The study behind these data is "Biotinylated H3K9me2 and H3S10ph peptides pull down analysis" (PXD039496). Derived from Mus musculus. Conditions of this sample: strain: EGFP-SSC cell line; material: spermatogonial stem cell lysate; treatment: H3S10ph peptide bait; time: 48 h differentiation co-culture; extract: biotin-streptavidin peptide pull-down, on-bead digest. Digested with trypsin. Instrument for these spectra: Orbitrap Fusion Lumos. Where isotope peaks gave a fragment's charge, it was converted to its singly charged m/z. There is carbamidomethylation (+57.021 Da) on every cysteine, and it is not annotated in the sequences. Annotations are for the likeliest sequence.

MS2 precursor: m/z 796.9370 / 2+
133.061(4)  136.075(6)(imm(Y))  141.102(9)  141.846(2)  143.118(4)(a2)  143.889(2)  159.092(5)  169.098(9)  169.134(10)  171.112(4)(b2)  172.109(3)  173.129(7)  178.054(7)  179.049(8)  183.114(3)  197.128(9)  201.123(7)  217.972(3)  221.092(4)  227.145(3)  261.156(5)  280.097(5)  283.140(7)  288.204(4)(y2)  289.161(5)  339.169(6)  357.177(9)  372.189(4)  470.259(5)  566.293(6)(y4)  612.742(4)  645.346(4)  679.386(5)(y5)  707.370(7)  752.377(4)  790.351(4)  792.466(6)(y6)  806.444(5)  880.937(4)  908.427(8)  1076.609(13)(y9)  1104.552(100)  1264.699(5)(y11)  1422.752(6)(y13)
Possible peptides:
1) AVGTSTGQVLLYDLR (confident)
Elemental formula: C70H117N19O23
Calculated monoisotopic mass: 1591.8570 Da
Error: +1.6 ppm
Backbone bonds with an ion: 7 of 14
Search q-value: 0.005
From protein: Nucleolar protein 10 (Nol10, Q5RJG1)
Precursor neutral mass: 1591.859 Da
Specificity: one end was not made by the enzyme
Order not fixed by the main ion series: A1-V2, G3-T4, S5-T6, G7-V9, Y12-D13, L14-R15